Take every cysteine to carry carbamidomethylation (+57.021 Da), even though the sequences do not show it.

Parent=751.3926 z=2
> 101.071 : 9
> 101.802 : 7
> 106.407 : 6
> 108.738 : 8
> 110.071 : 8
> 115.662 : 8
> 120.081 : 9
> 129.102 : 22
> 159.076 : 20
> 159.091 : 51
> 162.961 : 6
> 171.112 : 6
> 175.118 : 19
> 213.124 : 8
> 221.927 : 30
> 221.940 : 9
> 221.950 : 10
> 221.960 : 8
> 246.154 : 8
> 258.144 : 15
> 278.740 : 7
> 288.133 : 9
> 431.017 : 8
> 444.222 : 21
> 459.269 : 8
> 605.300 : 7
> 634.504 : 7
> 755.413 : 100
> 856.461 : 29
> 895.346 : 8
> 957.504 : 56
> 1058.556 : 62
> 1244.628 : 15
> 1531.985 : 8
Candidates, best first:
1. SAVWTTTPAQAAAAR (confident, 99%)
Modifications: none | Calculated mass: 1500.7685 Da | Explained intensity: 70% | Backbone bonds with an ion: 9 of 14 | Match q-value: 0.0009
Fragment assignments:
- 101.071: imm. Q
- 159.076: b2
- 159.091: imm. W
- 171.112: internal AV
- 175.118: y1
- 246.154: y2
- 258.144: b3
- 288.133: internal WT
- 444.222: b4
- 459.269: y5
- 755.413: y8
- 856.461: y9
- 957.504: y10
- 1058.556: y11
- 1244.628: y12

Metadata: The sample: organism: Homo sapiens; material: ancient dental calculus; protein fraction: insoluble (GuHCl). Digestion protease: trypsin.